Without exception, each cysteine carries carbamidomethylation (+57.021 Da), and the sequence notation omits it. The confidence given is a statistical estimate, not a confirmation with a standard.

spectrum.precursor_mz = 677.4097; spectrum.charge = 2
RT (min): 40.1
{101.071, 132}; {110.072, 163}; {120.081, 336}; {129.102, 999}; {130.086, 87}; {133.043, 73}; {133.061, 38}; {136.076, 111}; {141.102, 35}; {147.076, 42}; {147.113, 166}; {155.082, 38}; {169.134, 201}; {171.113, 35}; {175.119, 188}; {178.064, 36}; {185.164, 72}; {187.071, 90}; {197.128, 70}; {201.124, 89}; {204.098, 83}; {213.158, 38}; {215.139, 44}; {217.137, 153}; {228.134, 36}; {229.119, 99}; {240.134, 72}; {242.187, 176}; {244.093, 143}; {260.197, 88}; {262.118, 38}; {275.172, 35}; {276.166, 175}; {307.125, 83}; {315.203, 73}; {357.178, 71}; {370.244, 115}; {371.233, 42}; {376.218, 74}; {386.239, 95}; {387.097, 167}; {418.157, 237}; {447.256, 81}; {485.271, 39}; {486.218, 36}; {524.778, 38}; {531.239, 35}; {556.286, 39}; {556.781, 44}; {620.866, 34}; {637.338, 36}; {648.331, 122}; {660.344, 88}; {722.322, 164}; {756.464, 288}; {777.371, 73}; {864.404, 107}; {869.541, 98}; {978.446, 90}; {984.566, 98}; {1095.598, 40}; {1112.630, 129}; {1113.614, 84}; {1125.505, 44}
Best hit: LKQDLPVLATQK
Conf.: 99%
Molecular formula: C61H108N16O18
Matched intensity: 38%
Backbone bonds with an ion: 9 of 11
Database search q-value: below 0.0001
Source protein: Isoleucine--tRNA ligase (ileS, Q1CZ22)
Protein positions: 275-286
Organism: Myxococcus xanthus
Neutral mass: 1352.805 Da
Peak labels:
mz,ion
147.113,y1
275.172,y2
376.218,y3
447.256,y4
756.464,y7
869.541,y8
984.566,y9
1112.630,y10
620.866,y11(2+)
242.187,b2
370.244,b3
485.271,b4
129.102,y1-H2O
130.086,y1-NH3
1095.598,y10-NH3
357.178,internal QDL
101.071,immonium Q

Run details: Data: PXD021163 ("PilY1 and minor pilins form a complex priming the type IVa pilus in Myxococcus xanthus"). Species sampled: Myxococcus xanthus DK 1622. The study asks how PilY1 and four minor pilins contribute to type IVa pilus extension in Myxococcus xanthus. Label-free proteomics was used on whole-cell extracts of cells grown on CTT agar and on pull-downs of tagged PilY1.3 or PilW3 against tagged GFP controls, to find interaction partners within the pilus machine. Experimental condition: strain: DK1622 derivative. Digestion: trypsin. The data come from Q Exactive.